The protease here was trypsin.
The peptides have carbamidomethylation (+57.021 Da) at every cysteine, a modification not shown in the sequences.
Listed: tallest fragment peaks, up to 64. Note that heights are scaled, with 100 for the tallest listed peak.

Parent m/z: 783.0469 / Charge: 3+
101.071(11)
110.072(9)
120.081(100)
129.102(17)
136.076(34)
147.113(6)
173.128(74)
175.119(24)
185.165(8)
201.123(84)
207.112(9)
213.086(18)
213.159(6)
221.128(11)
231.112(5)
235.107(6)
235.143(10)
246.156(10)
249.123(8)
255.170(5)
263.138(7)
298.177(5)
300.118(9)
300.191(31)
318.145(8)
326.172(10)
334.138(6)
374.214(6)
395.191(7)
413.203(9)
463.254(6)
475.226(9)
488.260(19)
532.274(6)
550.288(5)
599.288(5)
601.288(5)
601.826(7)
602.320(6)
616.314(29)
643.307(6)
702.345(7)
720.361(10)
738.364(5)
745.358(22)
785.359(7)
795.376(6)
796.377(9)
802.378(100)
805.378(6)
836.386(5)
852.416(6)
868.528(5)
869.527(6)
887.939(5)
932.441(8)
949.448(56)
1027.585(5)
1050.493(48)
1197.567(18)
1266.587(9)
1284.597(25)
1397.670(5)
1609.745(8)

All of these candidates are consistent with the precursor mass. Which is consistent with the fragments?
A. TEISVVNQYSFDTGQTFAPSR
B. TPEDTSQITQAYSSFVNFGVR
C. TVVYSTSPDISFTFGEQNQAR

Choice C, TVVYSTSPDISFTFGEQNQAR. The counts of b and y ions that match are 1 for A, 3 for B and 21 for C.

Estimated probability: 99%
Interpreted peaks:
120.081  immonium F
802.378  y7
201.123  b2
173.128  a2
949.448  y8
1050.493  y9
136.076  immonium Y
300.191  b3
616.314  y5
1284.597  y11
175.119  y1
745.358  y6
488.260  y4
213.086  int PD
1197.567  y10
101.071  immonium Q
221.128  int FT-CO
720.361  b7-H2O
246.156  y2
235.143  int VY-CO
326.172  int PDI
207.112  int SF-CO
796.377  y14-H2O 2+
300.118  int SPD
1266.587  y11-H2O
413.203  int SPDI
475.226  y8 2+
1609.745  y14
249.123  int FT
932.441  b9-H2O
263.138  int VY
785.359  y7-NH3
805.378  y14 2+
235.107  int SF
374.214  y3
532.274  b5-H2O
463.254  b4
334.138  int FGE
738.364  b7
599.288  y10 2+
1397.670  y12
550.288  b5
231.112  int FT-H2O